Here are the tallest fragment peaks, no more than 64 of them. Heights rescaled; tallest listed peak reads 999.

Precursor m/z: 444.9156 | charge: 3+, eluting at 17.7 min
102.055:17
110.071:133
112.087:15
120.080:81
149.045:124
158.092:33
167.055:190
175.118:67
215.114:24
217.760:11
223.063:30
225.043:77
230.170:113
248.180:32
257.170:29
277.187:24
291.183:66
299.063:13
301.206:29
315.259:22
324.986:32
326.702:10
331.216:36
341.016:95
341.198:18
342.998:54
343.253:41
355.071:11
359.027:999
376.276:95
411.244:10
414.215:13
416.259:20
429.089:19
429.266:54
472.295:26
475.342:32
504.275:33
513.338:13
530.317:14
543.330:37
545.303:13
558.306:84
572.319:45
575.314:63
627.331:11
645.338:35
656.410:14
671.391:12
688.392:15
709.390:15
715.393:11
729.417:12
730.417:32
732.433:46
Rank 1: (+229.16)-AQESLASLER
Certainty: very likely
Other possibilities: -
PTMs: a TMT 6/10/11-plex tag on the N-terminus; Formula: C53[13C]4H98N15[15N]O20; Error: +0.1 ppm; Explained intensity: 18%; Bonds covered: 7 of 9; Protein: Kinectin (KTN1, Q90631); Position in protein: 1292-1301; Species: Gallus gallus; Precursor neutral mass: 1331.725 Da; Order taken from the database: S7-E9
Peak labels:
175.12 y1
504.28 y4
575.31 y5
688.39 y6
301.21 b1
429.27 b2
558.31 b3
645.34 b4
158.09 y1-NH3
627.33 b4-H2O
102.06 imm. E
112.09 imm. R-NH3
230.17 tag ion

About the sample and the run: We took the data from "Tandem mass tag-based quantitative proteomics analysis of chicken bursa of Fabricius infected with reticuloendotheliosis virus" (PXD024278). The material is from Gallus gallus. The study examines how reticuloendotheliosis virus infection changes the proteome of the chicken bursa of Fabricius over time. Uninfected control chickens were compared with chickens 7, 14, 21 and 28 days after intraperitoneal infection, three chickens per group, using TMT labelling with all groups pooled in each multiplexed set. Conditions of this sample: strain: specific-pathogen-free chicken; material: bursa of Fabricius; fraction: 5. enzyme=trypsin. MS instrument: Q Exactive Plus | fragmentation: HCD.